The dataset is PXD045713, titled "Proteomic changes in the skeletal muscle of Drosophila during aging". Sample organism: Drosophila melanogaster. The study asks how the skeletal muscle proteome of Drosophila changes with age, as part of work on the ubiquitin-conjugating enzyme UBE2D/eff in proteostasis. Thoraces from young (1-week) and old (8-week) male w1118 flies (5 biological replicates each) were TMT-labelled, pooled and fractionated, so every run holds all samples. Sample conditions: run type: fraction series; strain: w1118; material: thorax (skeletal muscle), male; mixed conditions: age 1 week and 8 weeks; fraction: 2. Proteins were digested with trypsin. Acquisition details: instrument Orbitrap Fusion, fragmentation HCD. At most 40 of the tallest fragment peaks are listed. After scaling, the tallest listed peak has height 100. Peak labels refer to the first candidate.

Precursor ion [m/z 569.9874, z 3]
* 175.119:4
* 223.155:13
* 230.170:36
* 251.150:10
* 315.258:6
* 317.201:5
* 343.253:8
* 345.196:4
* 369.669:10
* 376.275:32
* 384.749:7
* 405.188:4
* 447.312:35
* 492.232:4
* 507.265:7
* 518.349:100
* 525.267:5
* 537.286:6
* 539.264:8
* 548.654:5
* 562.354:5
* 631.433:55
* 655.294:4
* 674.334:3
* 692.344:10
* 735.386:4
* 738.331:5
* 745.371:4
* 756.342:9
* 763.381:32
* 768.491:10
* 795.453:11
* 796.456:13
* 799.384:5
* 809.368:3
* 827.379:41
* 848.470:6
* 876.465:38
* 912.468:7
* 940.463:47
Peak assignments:
  223.155 internal LH-CO
  230.170 whole tag
  251.150 internal LH
  317.201 a1
  345.196 b1
  376.275 y1
  384.749 y5^2+
  447.312 y2
  492.232 b2
  518.349 y3
  539.264 b7^2+
  548.654 p-CH4SO^3+
  631.433 y4
  655.294 b3
  692.344 b4-CH4SO
  738.331 b4-H2O
  756.342 b4
  763.381 b5-CH4SO
  768.491 y5
  799.384 a5
  809.368 b5-H2O
  827.379 b5
  876.465 b6-CH4SO
  912.468 a6
  940.463 b6
Matches:
  (tmt)-DM(ox)YTALHIAAK(tmt) - 0.99
Calculated monoisotopic mass: 1706.9431 Da | Cleavages seen: 10 of 10 | Order not shown by the fragments: none